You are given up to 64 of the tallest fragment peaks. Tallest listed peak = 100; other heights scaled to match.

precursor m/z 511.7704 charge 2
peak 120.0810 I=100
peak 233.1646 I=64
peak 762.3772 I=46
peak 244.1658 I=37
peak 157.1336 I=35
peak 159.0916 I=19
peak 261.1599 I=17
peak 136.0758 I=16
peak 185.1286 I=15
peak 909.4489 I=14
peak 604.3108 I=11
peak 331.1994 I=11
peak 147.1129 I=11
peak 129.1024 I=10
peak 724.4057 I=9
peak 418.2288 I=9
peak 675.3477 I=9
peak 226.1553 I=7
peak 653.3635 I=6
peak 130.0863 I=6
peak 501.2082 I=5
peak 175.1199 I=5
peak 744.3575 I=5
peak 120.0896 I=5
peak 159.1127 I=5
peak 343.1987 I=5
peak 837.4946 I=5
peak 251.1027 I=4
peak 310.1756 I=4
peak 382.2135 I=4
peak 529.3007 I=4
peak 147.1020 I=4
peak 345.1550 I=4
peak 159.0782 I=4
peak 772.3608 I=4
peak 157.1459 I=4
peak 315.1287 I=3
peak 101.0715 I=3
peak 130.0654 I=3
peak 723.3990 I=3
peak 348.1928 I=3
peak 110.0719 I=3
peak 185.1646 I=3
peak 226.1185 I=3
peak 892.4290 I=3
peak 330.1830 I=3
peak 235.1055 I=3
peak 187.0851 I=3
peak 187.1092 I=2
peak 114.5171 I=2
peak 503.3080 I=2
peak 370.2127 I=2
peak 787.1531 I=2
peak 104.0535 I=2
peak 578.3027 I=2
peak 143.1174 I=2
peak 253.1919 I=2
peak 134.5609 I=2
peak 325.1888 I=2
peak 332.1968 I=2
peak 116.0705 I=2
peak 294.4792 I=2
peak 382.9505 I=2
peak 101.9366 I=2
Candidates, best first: {"LFSAWSSPK": "99%"}
Modified residues: none
Elemental formula: C49H71N11O13
From protein: Uncharacterized protein (CHLRE_04g217908v5, A0A2K3DTD6)
Residues: 2459-2467
Measured neutral mass: 1021.526 Da
Order not fixed by the main ion series: none
Peak identities: y1+ = 147.1129 | y2+ = 244.1658 | y3+ = 331.1994 | y4+ = 418.2288 | y5+ = 604.3108 | y6+ = 675.3477 | y7+ = 762.3772 | y8+ = 909.4489 | b2+ = 261.1599 | b3+ = 348.1928 | y1-H2O+ = 129.1024 | y1-NH3+ = 130.0863 | y2-H2O+ = 226.1553 | y8-NH3+ = 892.4290 | b3-H2O+ = 330.1830 | a2+ = 233.1646 | internal SA = 159.0782 | internal SAW = 345.1550 | F immonium = 120.0810 | W immonium = 159.0916

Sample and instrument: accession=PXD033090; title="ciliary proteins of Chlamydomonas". Biological source: Chlamydomonas reinhardtii. Proteins were cut into peptides with trypsin. Which instrument and fragmentation? Q Exactive HF and HCD.